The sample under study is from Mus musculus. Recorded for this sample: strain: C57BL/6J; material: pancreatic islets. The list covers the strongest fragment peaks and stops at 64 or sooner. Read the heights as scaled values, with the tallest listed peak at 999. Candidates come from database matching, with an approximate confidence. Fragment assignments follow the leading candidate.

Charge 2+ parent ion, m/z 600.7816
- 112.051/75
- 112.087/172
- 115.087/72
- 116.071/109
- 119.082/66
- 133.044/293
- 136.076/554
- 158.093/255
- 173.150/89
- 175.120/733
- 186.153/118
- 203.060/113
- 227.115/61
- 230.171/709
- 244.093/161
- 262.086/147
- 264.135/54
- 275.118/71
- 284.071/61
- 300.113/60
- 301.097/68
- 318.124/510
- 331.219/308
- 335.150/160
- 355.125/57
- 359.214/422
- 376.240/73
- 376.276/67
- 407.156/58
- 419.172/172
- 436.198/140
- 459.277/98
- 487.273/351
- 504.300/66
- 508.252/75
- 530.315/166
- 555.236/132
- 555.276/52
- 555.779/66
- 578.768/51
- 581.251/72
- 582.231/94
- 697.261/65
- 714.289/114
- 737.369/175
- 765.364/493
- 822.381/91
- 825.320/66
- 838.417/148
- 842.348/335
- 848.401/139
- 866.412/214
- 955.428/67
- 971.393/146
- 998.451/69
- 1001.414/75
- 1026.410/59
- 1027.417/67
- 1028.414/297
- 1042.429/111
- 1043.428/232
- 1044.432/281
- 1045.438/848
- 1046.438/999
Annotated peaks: 175.120 -> y1, 335.150 -> y2, 436.198 -> y3, 714.289 -> y5, 842.348 -> y6, 359.214 -> b1, 487.273 -> b2, 765.364 -> b4, 866.412 -> b5, 158.093 -> y1-NH3, 318.124 -> y2-NH3, 419.172 -> y3-NH3, 581.251 -> y4-H2O, 582.231 -> y4-NH3, 697.261 -> y5-NH3, 825.320 -> y6-NH3, 848.401 -> b5-H2O, 331.219 -> a1, 459.277 -> a2, 737.369 -> a4, 838.417 -> a5, 244.093 -> int QN(deam), 262.086 -> int TC(cam), 407.156 -> int QN(deam)Y, 112.087 -> imm R-NH3, 133.044 -> imm C(cam), 136.076 -> imm Y, 230.171 -> intact tag
Putative peptide: (tmt)-EQN(deam)YTC(cam)R
Estimated confidence: almost certain, 98%
Modifications: a TMT 6/10/11-plex tag on the N-terminus, deamidation on N3 and carbamidomethylation on C6; Chemical formula: C46[13C]4H78N13[15N]O18S; Calculated mass: 1199.5444 Da; Explained intensity: 58%; Neutral mass: 1199.549 Da